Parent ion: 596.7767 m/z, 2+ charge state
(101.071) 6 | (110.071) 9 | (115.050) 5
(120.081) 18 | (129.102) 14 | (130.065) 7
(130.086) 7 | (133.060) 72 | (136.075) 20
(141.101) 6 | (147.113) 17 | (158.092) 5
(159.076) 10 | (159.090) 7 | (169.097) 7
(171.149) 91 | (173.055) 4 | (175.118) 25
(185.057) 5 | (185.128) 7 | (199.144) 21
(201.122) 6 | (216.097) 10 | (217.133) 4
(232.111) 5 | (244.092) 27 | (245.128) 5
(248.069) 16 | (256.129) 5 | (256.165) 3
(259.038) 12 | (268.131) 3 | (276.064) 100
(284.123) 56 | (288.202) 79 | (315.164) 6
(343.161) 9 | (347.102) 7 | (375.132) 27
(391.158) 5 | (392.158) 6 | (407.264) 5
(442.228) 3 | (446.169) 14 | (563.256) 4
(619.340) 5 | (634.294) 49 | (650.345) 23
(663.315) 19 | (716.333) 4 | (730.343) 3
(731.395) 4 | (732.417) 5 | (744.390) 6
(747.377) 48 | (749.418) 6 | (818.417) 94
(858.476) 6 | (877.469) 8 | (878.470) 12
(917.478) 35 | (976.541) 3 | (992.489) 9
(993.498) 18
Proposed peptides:
- DC[Carbamidomethyl]VAIAC[Carbamidomethyl]DLR (confident)
Modifications: carbamidomethylation on C2 and carbamidomethylation on C7
Chemical formula: C47H81N15O17S2
Share of listed intensity explained: 45%
Cleavages seen: 7 of 9
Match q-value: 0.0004
Measured neutral mass: 1191.539 Da
Order not fixed by the main ion series: D1-C2, C7-D8
Annotated peaks: 158.092 -> y1-NH3 | 175.118 -> y1 | 185.128 -> int. AI | 248.069 -> a2 | 256.165 -> int. AIA | 276.064 -> b2 | 288.202 -> y2 | 347.102 -> int. AC[Carbamidomethyl]D | 375.132 -> b3 | 446.169 -> b4 | 563.256 -> y4 | 634.294 -> y5 | 747.377 -> y6 | 818.417 -> y7 | 917.478 -> y8

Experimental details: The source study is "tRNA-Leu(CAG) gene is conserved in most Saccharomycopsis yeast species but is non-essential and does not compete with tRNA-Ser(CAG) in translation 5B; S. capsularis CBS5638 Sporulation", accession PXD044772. Organism of origin: Saccharomycopsis capsularis. Conditions of this sample: strain: CBS5638; material: cells; treatment: sporulation; time: 24 days; medium: YM agar. Digestion protease: trypsin. For these measurements the instrument was Q Exactive. The peak lists were processed by MaxQuant, which moves fragments of known charge to their 1+ m/z.